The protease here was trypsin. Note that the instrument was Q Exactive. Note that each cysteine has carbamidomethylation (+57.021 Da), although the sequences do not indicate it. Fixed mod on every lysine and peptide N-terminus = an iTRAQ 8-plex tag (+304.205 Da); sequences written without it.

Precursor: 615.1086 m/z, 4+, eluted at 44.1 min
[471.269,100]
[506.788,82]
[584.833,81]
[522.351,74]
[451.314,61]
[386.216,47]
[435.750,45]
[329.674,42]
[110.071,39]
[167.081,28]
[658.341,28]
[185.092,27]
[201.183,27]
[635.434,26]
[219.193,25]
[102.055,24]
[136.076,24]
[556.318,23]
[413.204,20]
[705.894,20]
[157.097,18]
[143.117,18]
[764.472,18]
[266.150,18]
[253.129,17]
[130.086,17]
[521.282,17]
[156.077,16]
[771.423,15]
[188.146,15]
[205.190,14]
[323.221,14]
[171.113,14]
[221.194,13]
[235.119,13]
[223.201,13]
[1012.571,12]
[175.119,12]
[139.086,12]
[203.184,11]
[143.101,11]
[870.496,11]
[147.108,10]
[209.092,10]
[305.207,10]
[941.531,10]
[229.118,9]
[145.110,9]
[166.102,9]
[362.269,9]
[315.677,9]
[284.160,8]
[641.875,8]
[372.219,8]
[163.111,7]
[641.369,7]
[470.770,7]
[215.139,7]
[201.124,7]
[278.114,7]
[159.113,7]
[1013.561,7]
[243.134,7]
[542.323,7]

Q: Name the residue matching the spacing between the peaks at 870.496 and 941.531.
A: The spacing of 71.035 matches alanine (A), whose residue mass is 71.037.

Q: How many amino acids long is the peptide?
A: 18 residues in total.

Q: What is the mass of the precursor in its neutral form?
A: In daltons, 2456.405, from (m/z − 1.00728) × 4.

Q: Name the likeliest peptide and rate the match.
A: TDHIVAAVGLEPSVELAK - 0.99

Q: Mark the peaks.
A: [(102.055, "Imm-E"), (110.071, "Imm-H"), (143.117, "internal VA-CO"), (157.097, "internal VG"), (167.081, "internal PS-H2O"), (171.113, "internal VA"), (185.092, "internal PS"), (201.124, "internal VE-CO"), (215.139, "internal LE-CO"), (229.118, "internal VE"), (243.134, "internal LE"), (266.150, "internal PSV-H2O"), (284.160, "internal PSV"), (329.674, "b3++"), (386.216, "b4++"), (435.750, "b5++"), (451.314, "y1"), (471.269, "b6++"), (506.788, "b7++"), (521.282, "b2"), (522.351, "y2"), (556.318, "b8++"), (584.833, "b9++"), (635.434, "y3"), (641.369, "b10++"), (641.875, "b10++ 13C"), (658.341, "b3"), (705.894, "b11++"), (764.472, "y4"), (771.423, "b4"), (870.496, "b5"), (941.531, "b6"), (1012.571, "b7")]

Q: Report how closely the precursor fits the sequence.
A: m/z (calc) = 615.1098; error = -1.9 ppm.

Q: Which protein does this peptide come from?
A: Apoptosis-inducing factor 1, mitochondrial (A0A1I9J7Y8), residues 400 to 417.

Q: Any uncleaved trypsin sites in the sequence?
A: No missed cleavages.